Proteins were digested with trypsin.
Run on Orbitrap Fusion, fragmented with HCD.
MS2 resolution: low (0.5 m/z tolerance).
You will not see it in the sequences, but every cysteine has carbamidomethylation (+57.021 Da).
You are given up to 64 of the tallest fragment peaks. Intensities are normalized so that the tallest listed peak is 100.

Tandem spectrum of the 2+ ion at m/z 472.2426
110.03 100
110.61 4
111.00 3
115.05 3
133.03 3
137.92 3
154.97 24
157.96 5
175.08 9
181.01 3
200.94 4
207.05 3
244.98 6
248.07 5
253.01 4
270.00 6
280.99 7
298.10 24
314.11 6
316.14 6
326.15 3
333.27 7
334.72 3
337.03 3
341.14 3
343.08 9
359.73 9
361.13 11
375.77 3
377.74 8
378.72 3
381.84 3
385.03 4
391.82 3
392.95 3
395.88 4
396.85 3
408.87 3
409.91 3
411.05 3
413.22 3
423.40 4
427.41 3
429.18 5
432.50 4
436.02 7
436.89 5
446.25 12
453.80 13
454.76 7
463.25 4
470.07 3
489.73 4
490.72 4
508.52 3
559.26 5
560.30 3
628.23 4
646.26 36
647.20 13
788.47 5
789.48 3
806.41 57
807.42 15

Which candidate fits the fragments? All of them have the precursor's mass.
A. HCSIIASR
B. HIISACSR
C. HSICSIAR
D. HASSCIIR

Candidate A.

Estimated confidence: 99%
Peaks accounted for: 175.08 = y1+; 270.00 = a2+; 298.10 = b2+; 316.14 = y3-NH3+; 333.27 = y3+; 385.03 = b3+; 429.18 = y4-NH3+; 446.25 = y4+; 559.26 = y5+; 646.26 = y6+; 647.20 = y6+ isotope; 788.47 = y7-H2O+; 789.48 = y7-H2O+ isotope; 806.41 = y7+; 807.42 = y7+ isotope